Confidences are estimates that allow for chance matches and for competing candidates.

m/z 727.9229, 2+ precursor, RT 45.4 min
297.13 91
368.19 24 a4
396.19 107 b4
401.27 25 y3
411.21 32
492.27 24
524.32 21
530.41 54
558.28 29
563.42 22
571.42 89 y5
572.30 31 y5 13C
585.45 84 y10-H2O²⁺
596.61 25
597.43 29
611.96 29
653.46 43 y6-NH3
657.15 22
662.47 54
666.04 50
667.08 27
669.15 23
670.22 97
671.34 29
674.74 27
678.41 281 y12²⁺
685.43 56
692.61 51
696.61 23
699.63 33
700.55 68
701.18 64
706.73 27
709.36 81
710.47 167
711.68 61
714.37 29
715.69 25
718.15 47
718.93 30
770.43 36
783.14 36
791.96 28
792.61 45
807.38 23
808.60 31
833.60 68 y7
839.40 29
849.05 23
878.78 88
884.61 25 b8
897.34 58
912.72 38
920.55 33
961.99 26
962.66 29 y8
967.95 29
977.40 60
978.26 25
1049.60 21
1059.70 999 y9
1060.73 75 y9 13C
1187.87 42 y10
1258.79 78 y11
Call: VPAQPEYVGIIRL, 99%
Modifications: none | Calculated mass: 1453.8293 Da | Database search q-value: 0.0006

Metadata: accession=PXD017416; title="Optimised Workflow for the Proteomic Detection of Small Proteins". Sample species: Bacillus subtilis subsp. subtilis str. 168. Conditions of this sample: strain: 168 trp+; material: cells (intracellular proteins); extract: Lys-C digest; method: LTQ Orbitrap Elite, CID. Precursor fragmentation: CID. Expect fragment mass errors of up to 0.5 m/z.